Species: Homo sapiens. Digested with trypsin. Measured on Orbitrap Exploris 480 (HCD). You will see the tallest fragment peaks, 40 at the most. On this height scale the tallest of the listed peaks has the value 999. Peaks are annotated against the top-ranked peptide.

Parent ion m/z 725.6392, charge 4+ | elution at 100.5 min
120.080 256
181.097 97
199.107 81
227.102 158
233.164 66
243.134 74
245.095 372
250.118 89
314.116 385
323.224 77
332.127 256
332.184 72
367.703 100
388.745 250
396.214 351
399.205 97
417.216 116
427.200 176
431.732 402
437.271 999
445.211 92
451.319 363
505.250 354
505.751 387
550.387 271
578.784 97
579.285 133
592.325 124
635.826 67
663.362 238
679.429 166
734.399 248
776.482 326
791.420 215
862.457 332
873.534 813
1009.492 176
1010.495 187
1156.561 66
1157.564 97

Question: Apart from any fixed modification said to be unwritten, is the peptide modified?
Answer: Yes, record a TMTpro tag on the N-terminus, oxidation on M8, oxidation on M15 and a TMTpro tag on K22.

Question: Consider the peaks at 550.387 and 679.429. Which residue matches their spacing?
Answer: Subtraction gives 129.042, which matches the residue mass of glutamate (E) (129.043).

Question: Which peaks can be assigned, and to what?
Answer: {"451.32": "y1 +K(tmtpro)", "550.39": "y2 +V", "679.43": "y3 +E", "776.48": "y4 +P", "388.75": "y4^2", "873.53": "y5 +P", "437.27": "y5^2", "592.33": "b3 +(tmtpro)-GTE", "663.36": "b4 +A", "734.40": "b5 +A", "791.42": "b6 +G", "862.46": "b7 +A", "1009.49": "b8 +M(ox)", "1156.56": "b9 +F", "199.11": "int. PE-CO", "227.10": "int. PE", "243.13": "int. LE", "245.10": "int. PM(ox)", "314.12": "int. PM(ox)S-H2O", "332.13": "int. PM(ox)S", "445.21": "int. IPM(ox)S", "120.08": "immonium F", "1010.50": "b8 13C"}

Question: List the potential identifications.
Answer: (tmtpro)-GTEAAGAM(ox)FLEAIPM(ox)SIPPEVK(tmtpro)
Chance of being right: 99%

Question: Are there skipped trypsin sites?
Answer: No.

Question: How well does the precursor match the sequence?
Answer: Theoretical m/z 725.6415; mass error -3.1 ppm.

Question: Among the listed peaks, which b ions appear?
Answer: b3, b4, b5, b6, b7, b8 and b9.

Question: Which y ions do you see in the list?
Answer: y1, y2, y3, y4 and y5.